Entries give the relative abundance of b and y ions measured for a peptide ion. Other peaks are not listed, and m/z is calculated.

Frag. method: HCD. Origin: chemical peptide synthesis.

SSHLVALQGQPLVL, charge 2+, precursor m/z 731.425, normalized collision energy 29
mz:132.102 | rel_int:0.040 | assignment:y1
mz:231.170 | rel_int:0.320 | assignment:y2
mz:312.130 | rel_int:0.120 | assignment:b3
mz:344.254 | rel_int:0.020 | assignment:y3
mz:354.706 | rel_int:0.030 | assignment:b7^2
mz:418.735 | rel_int:0.210 | assignment:b8^2
mz:425.214 | rel_int:0.250 | assignment:b4
mz:441.307 | rel_int:0.640 | assignment:y4
mz:447.246 | rel_int:0.100 | assignment:b9^2
mz:511.275 | rel_int:0.400 | assignment:b10^2
mz:524.283 | rel_int:0.470 | assignment:b5
mz:559.801 | rel_int:0.500 | assignment:b11^2
mz:595.320 | rel_int:0.440 | assignment:b6
mz:616.343 | rel_int:0.160 | assignment:b12^2
mz:665.878 | rel_int:0.040 | assignment:b13^2
mz:708.404 | rel_int:0.420 | assignment:b7
mz:754.446 | rel_int:0.020 | assignment:y7
mz:836.462 | rel_int:0.320 | assignment:b8
mz:893.484 | rel_int:0.150 | assignment:b9
mz:1021.543 | rel_int:1.000 | assignment:b10
mz:1118.595 | rel_int:0.020 | assignment:b11
mz:1231.679 | rel_int:0.150 | assignment:b12

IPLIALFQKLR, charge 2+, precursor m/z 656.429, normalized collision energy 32
mz:175.119 | rel_int:0.090 | assignment:y1
mz:211.144 | rel_int:0.420 | assignment:b2
mz:288.203 | rel_int:0.040 | assignment:y2
mz:324.228 | rel_int:0.330 | assignment:b3
mz:416.298 | rel_int:0.030 | assignment:y3
mz:437.312 | rel_int:0.070 | assignment:b4
mz:438.277 | rel_int:0.020 | assignment:y7^2
mz:494.819 | rel_int:0.150 | assignment:y8^2
mz:508.349 | rel_int:0.120 | assignment:b5
mz:544.357 | rel_int:0.080 | assignment:y4
mz:551.361 | rel_int:0.100 | assignment:y9^2
mz:599.887 | rel_int:1.000 | assignment:y10^2
mz:691.425 | rel_int:0.230 | assignment:y5
mz:804.509 | rel_int:0.260 | assignment:y6
mz:875.546 | rel_int:0.600 | assignment:y7
mz:988.630 | rel_int:0.340 | assignment:y8
mz:1101.714 | rel_int:0.300 | assignment:y9
mz:1198.767 | rel_int:0.080 | assignment:y10

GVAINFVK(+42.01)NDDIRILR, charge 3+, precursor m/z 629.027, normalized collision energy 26
mz:157.097 | rel_int:0.090 | assignment:b2
mz:228.134 | rel_int:0.200 | assignment:b3
mz:335.740 | rel_int:0.040 | assignment:y5^2
mz:341.218 | rel_int:0.030 | assignment:b4
mz:507.788 | rel_int:0.050 | assignment:y8^2
mz:592.841 | rel_int:0.170 | assignment:y9^2
mz:642.375 | rel_int:0.260 | assignment:y10^2
mz:670.472 | rel_int:0.020 | assignment:y5
mz:715.909 | rel_int:0.340 | assignment:y11^2
mz:772.931 | rel_int:1.000 | assignment:y12^2
mz:785.499 | rel_int:0.010 | assignment:y6
mz:829.473 | rel_int:0.240 | assignment:y13^2
mz:864.991 | rel_int:0.410 | assignment:y14^2

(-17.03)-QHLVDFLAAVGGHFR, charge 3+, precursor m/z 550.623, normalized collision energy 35
mz:175.119 | rel_int:0.060 | assignment:y1
mz:230.127 | rel_int:0.040 | assignment:y3^2
mz:249.098 | rel_int:0.340 | assignment:b2
mz:258.638 | rel_int:0.040 | assignment:y4^2
mz:287.148 | rel_int:0.130 | assignment:y5^2
mz:322.187 | rel_int:0.060 | assignment:y2
mz:336.682 | rel_int:0.150 | assignment:y6^2
mz:362.182 | rel_int:0.280 | assignment:b3
mz:372.201 | rel_int:0.060 | assignment:y7^2
mz:407.720 | rel_int:0.040 | assignment:y8^2
mz:418.719 | rel_int:0.050 | assignment:b7^2
mz:454.237 | rel_int:0.050 | assignment:b8^2
mz:459.246 | rel_int:0.040 | assignment:y3
mz:461.251 | rel_int:0.140 | assignment:b4
mz:464.262 | rel_int:0.010 | assignment:y9^2
mz:516.268 | rel_int:0.130 | assignment:y4
mz:573.289 | rel_int:1.000 | assignment:y5
mz:576.278 | rel_int:0.590 | assignment:b5
mz:595.309 | rel_int:0.010 | assignment:y11^2
mz:672.358 | rel_int:0.410 | assignment:y6
mz:723.346 | rel_int:0.490 | assignment:b6
mz:743.395 | rel_int:0.360 | assignment:y7
mz:814.432 | rel_int:0.330 | assignment:y8
mz:836.430 | rel_int:0.250 | assignment:b7
mz:907.467 | rel_int:0.170 | assignment:b8
mz:927.516 | rel_int:0.030 | assignment:y9
mz:978.504 | rel_int:0.040 | assignment:b9
mz:1189.611 | rel_int:0.010 | assignment:y11

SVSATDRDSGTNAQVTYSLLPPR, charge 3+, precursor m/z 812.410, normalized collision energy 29
mz:175.119 | rel_int:0.140 | assignment:y1
mz:187.108 | rel_int:0.140 | assignment:b2
mz:272.172 | rel_int:0.060 | assignment:y2
mz:274.140 | rel_int:0.040 | assignment:b3
mz:369.224 | rel_int:1.000 | assignment:y3
mz:446.225 | rel_int:0.030 | assignment:b5
mz:482.309 | rel_int:0.220 | assignment:y4
mz:595.393 | rel_int:0.120 | assignment:y5
mz:631.784 | rel_int:0.250 | assignment:b13^2
mz:682.425 | rel_int:0.300 | assignment:y6
mz:695.813 | rel_int:0.140 | assignment:b14^2
mz:745.348 | rel_int:0.120 | assignment:b15^2
mz:795.871 | rel_int:0.140 | assignment:b16^2
mz:832.380 | rel_int:0.060 | assignment:b8
mz:845.488 | rel_int:0.300 | assignment:y7
mz:877.403 | rel_int:0.040 | assignment:b17^2
mz:919.412 | rel_int:0.070 | assignment:b9
mz:920.919 | rel_int:0.030 | assignment:b18^2
mz:946.536 | rel_int:0.610 | assignment:y8
mz:1045.604 | rel_int:0.310 | assignment:y9
mz:1046.027 | rel_int:0.040 | assignment:y19^2
mz:1077.481 | rel_int:0.100 | assignment:b11
mz:1125.062 | rel_int:0.160 | assignment:y21^2
mz:1173.663 | rel_int:0.100 | assignment:y10
mz:1191.524 | rel_int:0.100 | assignment:b12
mz:1262.561 | rel_int:0.130 | assignment:b13
mz:1390.619 | rel_int:0.090 | assignment:b14
mz:1489.688 | rel_int:0.060 | assignment:b15

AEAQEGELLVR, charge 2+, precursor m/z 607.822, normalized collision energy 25
mz:175.119 | rel_int:0.210 | assignment:y1
mz:201.087 | rel_int:0.620 | assignment:b2
mz:272.124 | rel_int:0.230 | assignment:b3
mz:274.187 | rel_int:0.190 | assignment:y2
mz:387.271 | rel_int:0.160 | assignment:y3
mz:400.183 | rel_int:0.160 | assignment:b4
mz:472.264 | rel_int:0.190 | assignment:y8^2
mz:500.355 | rel_int:0.200 | assignment:y4
mz:507.783 | rel_int:0.380 | assignment:y9^2
mz:529.225 | rel_int:0.160 | assignment:b5
mz:572.304 | rel_int:0.050 | assignment:y10^2
mz:586.247 | rel_int:0.030 | assignment:b6
mz:629.398 | rel_int:0.100 | assignment:y5
mz:686.420 | rel_int:0.940 | assignment:y6
mz:715.289 | rel_int:0.030 | assignment:b7
mz:815.462 | rel_int:1.000 | assignment:y7
mz:828.373 | rel_int:0.030 | assignment:b8
mz:941.457 | rel_int:0.040 | assignment:b9
mz:943.521 | rel_int:0.310 | assignment:y8
mz:1014.558 | rel_int:0.590 | assignment:y9
mz:1040.526 | rel_int:0.040 | assignment:b10

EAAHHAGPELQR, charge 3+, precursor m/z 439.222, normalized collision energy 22
mz:321.682 | rel_int:1.000 | assignment:y5^2
mz:350.193 | rel_int:0.200 | assignment:y6^2
mz:416.262 | rel_int:0.400 | assignment:y3
mz:454.241 | rel_int:0.400 | assignment:y8^2
mz:522.770 | rel_int:0.400 | assignment:y9^2
mz:545.304 | rel_int:0.200 | assignment:y4
mz:558.289 | rel_int:0.800 | assignment:y10^2
mz:593.807 | rel_int:0.200 | assignment:y11^2
mz:642.357 | rel_int:0.400 | assignment:y5
mz:699.378 | rel_int:0.200 | assignment:y6

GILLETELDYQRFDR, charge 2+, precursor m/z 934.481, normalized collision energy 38
mz:171.113 | rel_int:0.510 | assignment:b2
mz:175.119 | rel_int:0.980 | assignment:y1
mz:284.197 | rel_int:1.000 | assignment:b3
mz:290.146 | rel_int:0.100 | assignment:y2
mz:397.281 | rel_int:0.080 | assignment:b4
mz:437.214 | rel_int:0.150 | assignment:y3
mz:500.236 | rel_int:0.060 | assignment:y7^2
mz:526.324 | rel_int:0.020 | assignment:b5
mz:556.778 | rel_int:0.160 | assignment:y8^2
mz:621.299 | rel_int:0.030 | assignment:y9^2
mz:627.371 | rel_int:0.020 | assignment:b6
mz:671.823 | rel_int:0.270 | assignment:y10^2
mz:736.344 | rel_int:0.060 | assignment:y11^2
mz:756.414 | rel_int:0.030 | assignment:b7
mz:792.886 | rel_int:0.150 | assignment:y12^2
mz:849.428 | rel_int:0.190 | assignment:y13^2
mz:884.437 | rel_int:0.190 | assignment:y6
mz:905.970 | rel_int:0.020 | assignment:y14^2
mz:999.464 | rel_int:0.020 | assignment:y7
mz:1112.548 | rel_int:0.030 | assignment:y8
mz:1693.843 | rel_int:0.070 | assignment:b14